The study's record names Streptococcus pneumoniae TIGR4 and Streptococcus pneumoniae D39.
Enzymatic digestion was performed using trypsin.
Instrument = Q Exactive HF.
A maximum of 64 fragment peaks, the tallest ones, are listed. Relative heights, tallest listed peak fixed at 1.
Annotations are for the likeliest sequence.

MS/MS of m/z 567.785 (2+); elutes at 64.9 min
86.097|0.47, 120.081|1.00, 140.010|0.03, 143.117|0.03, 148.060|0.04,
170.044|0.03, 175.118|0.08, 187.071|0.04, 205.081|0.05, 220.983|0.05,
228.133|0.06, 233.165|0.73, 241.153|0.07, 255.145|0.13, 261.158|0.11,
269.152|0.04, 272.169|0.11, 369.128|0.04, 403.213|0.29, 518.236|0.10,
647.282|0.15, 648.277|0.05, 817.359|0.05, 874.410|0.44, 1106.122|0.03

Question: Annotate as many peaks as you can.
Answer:
mz,ion
175.118,y1 +R
272.169,y2 +P
403.213,y3 +M
518.236,y4 +D
647.282,y5 +E
874.410,y8 +GGI
261.158,b2 +FL
255.145,y2-NH3
233.165,a2
228.133,int(LGG)
86.097,immonium L/I
120.081,immonium F

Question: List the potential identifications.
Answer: FLGGIEDMPR, 99%

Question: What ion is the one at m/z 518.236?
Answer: Ion y4 is the peak at m/z 518.236: the last 4 residues (DMPR), charge 1+.

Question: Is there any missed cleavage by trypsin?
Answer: No missed cleavages.

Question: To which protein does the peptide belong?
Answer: Small ribosomal subunit protein uS2 (rpsB, Q04HW3, Streptococcus pneumoniae), residues 147 to 156.